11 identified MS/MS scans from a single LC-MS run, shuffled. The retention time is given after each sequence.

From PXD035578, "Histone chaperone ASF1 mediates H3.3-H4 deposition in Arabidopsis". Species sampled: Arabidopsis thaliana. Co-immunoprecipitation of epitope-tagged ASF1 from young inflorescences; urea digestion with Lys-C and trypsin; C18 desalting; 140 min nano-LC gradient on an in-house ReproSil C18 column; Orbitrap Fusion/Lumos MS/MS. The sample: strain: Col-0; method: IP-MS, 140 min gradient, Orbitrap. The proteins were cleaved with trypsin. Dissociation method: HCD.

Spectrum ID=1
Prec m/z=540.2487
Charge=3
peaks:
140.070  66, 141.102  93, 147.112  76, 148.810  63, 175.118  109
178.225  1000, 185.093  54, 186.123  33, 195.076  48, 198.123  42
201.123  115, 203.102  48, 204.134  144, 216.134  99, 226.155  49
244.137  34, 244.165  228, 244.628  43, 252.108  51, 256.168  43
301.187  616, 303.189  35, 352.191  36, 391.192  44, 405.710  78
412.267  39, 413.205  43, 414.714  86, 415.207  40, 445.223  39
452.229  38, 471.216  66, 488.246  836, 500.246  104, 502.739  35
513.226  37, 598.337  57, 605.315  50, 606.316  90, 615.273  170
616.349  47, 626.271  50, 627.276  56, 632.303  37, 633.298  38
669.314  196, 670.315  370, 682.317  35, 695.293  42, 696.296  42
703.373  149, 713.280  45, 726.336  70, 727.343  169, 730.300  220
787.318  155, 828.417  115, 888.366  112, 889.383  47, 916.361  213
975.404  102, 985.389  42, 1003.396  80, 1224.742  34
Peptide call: RVEDDDGESKPSER - 0.99
Annotated peaks:
ion	m/z
y1	175.12
y4++	244.63
y6++	352.19
y3	391.19
y8++	445.22
y4-NH3	471.22
y4	488.25
b4	500.25
y9++	502.74
y5-H2O	598.34
b5	615.27
y5	616.35
y6	703.37
b6-NH3	713.28
b6	730.30
b7	787.32
a8	888.37
b8	916.36
a9	975.40
b9-H2O	985.39
b9	1003.40
Retention time: 7.0 min

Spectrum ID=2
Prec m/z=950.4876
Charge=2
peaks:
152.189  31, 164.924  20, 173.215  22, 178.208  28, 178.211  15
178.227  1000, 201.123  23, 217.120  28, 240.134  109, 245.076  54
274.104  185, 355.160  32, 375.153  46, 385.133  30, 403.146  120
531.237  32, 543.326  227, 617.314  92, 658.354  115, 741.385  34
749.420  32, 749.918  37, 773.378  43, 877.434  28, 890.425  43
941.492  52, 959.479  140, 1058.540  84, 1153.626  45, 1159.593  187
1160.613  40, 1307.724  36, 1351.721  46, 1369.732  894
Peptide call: TGDEKPITVSVDDGIRPT - 0.99
Annotated peaks:
ion	m/z
internal-TV	201.12
y2	217.12
internal-DE	245.08
b3	274.10
a4	375.15
b4-H2O	385.13
b4	403.15
b5	531.24
y5	543.33
y6	658.35
b7	741.39
y14++	749.42
y14++ 13C	749.92
y7	773.38
b9	941.49
y9	959.48
y10	1058.54
y11	1159.59
y13-H2O	1351.72
y13	1369.73
Retention time: 59.2 min

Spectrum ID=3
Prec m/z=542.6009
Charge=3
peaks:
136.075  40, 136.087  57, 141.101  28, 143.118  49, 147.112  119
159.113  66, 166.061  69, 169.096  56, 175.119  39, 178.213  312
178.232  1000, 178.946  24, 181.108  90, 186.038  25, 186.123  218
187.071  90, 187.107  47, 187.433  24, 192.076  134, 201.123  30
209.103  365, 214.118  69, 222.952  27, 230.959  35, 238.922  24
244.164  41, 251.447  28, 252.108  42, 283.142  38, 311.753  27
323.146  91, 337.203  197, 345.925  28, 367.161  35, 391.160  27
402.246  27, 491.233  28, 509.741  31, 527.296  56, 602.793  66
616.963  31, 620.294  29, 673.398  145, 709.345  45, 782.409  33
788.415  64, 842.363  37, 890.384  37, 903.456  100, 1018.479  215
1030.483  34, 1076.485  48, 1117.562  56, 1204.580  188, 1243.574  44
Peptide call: AHNVSVDDDIREGAK - 0.99
Annotated peaks:
ion	m/z
y1	147.11
a2	181.11
y2-NH3	201.12
b2	209.10
b3	323.15
y6++	337.20
b5-H2O	491.23
y9++	509.74
y11++	602.79
y6	673.40
y13++	709.35
y8	903.46
y9	1018.48
y11	1204.58
Retention time: 22.6 min

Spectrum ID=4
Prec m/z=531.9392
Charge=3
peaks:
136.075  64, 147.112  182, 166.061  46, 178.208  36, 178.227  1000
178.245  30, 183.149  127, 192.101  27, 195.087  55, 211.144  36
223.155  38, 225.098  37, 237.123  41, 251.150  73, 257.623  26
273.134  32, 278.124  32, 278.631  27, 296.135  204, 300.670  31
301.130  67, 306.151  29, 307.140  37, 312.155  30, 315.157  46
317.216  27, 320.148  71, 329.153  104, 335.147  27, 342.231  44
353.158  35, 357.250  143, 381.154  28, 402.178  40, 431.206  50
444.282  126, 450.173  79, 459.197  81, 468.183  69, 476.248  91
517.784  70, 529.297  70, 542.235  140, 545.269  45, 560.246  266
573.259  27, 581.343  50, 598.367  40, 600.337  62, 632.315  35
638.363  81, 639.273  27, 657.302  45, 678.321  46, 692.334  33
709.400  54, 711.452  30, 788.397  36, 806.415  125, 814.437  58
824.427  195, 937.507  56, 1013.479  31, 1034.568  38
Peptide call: TGHYTPIS[+27.9949]AGHSPLK - 0.90
Annotated peaks:
ion	m/z
imm. Y	136.08
y1	147.11
internal-PI-CO	183.15
internal-GH	195.09
internal-PI	211.14
internal-HS	225.10
internal-HY-CO	273.13
b3-H2O	278.12
b3	296.14
internal-HY	301.13
b6-H2O++	320.15
b6++	329.15
internal-AGHS	353.16
y3	357.25
internal-S[+27.9949]AGH	381.15
internal-HYT	402.18
a4	431.21
y4	444.28
b4	459.20
y10++	517.78
b5-H2O	542.24
b5	560.25
y5	581.34
y6	638.36
b6	657.30
y7	709.40
y8-H2O	806.42
y8	824.43
y9	937.51
b10	1013.48
y10	1034.57
Retention time: 29.2 min

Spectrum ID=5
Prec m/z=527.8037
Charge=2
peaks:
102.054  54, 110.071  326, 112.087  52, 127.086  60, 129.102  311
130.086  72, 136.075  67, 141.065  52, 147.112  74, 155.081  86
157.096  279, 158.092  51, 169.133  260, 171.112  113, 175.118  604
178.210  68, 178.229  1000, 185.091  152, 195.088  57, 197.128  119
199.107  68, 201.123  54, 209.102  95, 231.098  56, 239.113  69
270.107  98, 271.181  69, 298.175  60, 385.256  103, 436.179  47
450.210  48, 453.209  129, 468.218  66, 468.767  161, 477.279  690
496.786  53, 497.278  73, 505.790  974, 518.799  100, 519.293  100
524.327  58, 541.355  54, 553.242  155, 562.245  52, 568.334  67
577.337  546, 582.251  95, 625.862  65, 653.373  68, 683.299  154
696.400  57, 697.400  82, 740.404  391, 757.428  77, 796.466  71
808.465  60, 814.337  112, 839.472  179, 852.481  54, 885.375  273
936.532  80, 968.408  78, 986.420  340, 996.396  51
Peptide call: TPVSERPIR - 0.99
Annotated peaks:
ion	m/z
imm. E	102.05
imm. R-NH3	112.09
y1-NH3	158.09
a2	171.11
y1	175.12
b2	199.11
y4++	271.18
b3	298.18
y3	385.26
y8-NH3++	468.77
y8++	477.28
parent-H2O++	518.80
parent-NH3++	519.29
y4-NH3	524.33
y4	541.36
y5-NH3	653.37
y6-NH3	740.40
y6	757.43
y7-NH3	839.47
y8-NH3	936.53
Retention time: 28.3 min

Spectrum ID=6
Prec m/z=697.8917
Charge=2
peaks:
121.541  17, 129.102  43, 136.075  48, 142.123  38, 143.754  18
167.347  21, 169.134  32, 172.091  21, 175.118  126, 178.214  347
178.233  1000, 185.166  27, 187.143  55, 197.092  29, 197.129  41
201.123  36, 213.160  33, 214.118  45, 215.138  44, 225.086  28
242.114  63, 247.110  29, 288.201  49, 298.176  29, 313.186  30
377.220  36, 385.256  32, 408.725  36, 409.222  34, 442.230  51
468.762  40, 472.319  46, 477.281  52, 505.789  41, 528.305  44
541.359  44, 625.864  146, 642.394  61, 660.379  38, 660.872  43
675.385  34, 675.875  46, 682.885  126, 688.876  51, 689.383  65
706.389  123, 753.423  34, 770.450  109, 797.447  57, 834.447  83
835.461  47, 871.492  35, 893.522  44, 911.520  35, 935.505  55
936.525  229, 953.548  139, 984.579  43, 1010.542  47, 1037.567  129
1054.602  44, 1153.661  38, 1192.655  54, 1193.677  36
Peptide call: [+57.0215]-SPVTPVSERPIR - 0.85
Annotated peaks:
ion	m/z
y1	175.12
a2	214.12
b2	242.11
y2	288.20
internal-PVT	298.18
a3	313.19
y3	385.26
b4	442.23
y8-NH3++	468.76
y8++	477.28
y4	541.36
y11++	625.86
parent-H2O++	688.88
parent-NH3++	689.38
y8-NH3	936.53
y8	953.55
b9	1010.54
y9-NH3	1037.57
y9	1054.60
y10	1153.66
Retention time: 29.0 min

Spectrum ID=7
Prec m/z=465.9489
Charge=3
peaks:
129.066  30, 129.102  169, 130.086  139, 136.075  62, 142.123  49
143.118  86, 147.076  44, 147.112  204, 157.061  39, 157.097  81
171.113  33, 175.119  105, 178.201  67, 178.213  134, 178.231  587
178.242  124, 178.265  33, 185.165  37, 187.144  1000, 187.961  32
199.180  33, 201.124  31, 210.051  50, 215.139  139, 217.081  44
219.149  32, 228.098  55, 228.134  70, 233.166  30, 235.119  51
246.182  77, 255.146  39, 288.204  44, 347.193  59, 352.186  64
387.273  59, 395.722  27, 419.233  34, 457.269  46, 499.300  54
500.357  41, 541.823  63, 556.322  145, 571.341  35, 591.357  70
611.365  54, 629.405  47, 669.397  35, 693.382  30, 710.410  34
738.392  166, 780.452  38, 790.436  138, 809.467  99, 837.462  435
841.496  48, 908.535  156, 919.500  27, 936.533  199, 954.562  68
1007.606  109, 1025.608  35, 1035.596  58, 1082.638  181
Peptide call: TIVGALNRPEVVK - 0.99
Annotated peaks:
ion	m/z
y1-H2O	129.10
y1-NH3	130.09
y1	147.11
a2	187.14
b2	215.14
internal-VGA	228.13
y2	246.18
y4-NH3	457.27
y10++	541.82
y5	571.34
y11++	591.36
b7	669.40
y6-NH3	710.41
y7	841.50
y8	954.56
y9-H2O	1007.61
y9	1025.61
y10	1082.64
Retention time: 50.3 min

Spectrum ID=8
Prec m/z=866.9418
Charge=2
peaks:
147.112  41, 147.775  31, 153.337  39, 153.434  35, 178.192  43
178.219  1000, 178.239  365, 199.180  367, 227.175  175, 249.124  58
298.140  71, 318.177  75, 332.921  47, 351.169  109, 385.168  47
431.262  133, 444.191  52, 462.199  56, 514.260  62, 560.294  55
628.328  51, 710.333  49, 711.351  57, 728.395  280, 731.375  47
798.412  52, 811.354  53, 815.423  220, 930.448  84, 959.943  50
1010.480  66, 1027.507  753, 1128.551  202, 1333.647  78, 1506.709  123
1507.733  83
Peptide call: IISSGFTPDSPAELGNK - 0.99
Annotated peaks:
ion	m/z
y1	147.11
a2	199.18
b2	227.18
internal-FT	249.12
internal-PAE	298.14
y3	318.18
y4	431.26
y10++	514.26
y14++	710.33
y7	728.40
y8	815.42
y9	930.45
y10-NH3	1010.48
y10	1027.51
y11	1128.55
y15	1506.71
Retention time: 71.2 min

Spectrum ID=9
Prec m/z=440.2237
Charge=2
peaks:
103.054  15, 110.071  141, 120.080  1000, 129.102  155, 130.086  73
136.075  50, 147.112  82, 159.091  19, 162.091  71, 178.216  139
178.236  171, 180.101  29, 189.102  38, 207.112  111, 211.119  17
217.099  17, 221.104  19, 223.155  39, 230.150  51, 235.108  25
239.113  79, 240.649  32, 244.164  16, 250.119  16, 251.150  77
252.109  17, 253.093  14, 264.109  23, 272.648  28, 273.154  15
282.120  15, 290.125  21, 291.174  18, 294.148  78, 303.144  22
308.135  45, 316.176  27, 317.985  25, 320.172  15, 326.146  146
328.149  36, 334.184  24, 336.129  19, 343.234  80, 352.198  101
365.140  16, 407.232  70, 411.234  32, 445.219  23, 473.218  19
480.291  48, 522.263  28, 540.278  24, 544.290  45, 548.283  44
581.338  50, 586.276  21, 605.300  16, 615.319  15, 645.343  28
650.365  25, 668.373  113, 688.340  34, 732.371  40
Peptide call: FSTHLM[+15.9949]K - 0.99
Annotated peaks:
ion	m/z
imm. H	110.07
imm. F	120.08
y1-H2O	129.10
y1-NH3	130.09
y1	147.11
a2	207.11
internal-TH-CO	211.12
b2-H2O	217.10
internal-TH-H2O	221.10
internal-HL-CO	223.16
y2-CH4SO	230.15
b2	235.11
internal-TH	239.11
y4-CH4SO++	240.65
internal-HL	251.15
y4++	272.65
y2	294.15
internal-STH-H2O	308.14
internal-STH	326.15
y3-CH4SO	343.23
internal-THL	352.20
y3	407.23
a4	445.22
b4	473.22
y4-CH4SO	480.29
y4	544.29
y5-CH4SO	581.34
y5	645.34
y6-CH4SO	668.37
y6	732.37
Retention time: 15.1 min

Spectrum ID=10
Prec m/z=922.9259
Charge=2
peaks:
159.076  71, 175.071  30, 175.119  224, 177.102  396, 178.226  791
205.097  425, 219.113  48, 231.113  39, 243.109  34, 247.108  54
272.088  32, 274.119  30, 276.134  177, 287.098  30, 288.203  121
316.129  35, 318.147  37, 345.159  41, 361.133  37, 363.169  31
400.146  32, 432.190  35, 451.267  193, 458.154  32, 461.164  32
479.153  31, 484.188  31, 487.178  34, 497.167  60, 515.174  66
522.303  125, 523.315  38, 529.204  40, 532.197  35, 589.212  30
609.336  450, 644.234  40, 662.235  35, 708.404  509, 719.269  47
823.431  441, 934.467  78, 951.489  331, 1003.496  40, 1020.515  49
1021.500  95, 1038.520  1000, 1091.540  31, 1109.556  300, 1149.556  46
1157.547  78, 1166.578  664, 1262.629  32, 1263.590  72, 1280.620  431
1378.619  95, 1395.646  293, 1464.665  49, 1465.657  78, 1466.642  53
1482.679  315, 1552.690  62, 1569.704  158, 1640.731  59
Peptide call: GFASSDNGASQDVSAYLR - 0.99
Annotated peaks:
ion	m/z
internal-AS	159.08
internal-SS	175.07
y1	175.12
a2	177.10
b2	205.10
internal-FA	219.11
internal-NGA	243.11
b3	276.13
internal-DNG	287.10
y2	288.20
b4-H2O	345.16
internal-ASSD	361.13
b4	363.17
b5-H2O	432.19
y3	451.27
y4	522.30
y5	609.34
b7-NH3	662.24
y6	708.40
b8-NH3	719.27
y7	823.43
y8-NH3	934.47
y8	951.49
y9-H2O	1020.52
y9-NH3	1021.50
y9	1038.52
y10-H2O	1091.54
y10	1109.56
y11-NH3	1149.56
y11	1166.58
y12-NH3	1263.59
y12	1280.62
y13-NH3	1378.62
y13	1395.65
y14-H2O	1464.67
y14-NH3	1465.66
y14	1482.68
y15-NH3	1552.69
y15	1569.70
Retention time: 77.9 min

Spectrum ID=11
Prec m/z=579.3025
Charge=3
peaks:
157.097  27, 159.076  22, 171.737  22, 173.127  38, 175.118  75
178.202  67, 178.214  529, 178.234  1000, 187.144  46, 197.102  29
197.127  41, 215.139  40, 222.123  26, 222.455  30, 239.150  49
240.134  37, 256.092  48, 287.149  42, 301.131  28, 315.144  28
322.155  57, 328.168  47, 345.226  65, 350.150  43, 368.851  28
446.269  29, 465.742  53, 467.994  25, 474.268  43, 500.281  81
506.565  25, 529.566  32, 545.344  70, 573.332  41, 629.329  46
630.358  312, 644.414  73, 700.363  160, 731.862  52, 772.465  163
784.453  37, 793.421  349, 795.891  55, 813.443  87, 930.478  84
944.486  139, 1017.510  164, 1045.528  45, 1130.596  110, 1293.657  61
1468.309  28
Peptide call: KQWYLSHYGVELGR - 0.99
Annotated peaks:
ion	m/z
y1	175.12
b3++	222.12
b2-H2O	239.15
b2-NH3	240.13
y3	345.23
y8++	465.74
y4	474.27
y5	573.33
y6	630.36
y12-NH3++	731.86
y7	793.42
y13-NH3++	795.89
y8	930.48
y9	1017.51
y10	1130.60
y11	1293.66
Retention time: 69.2 min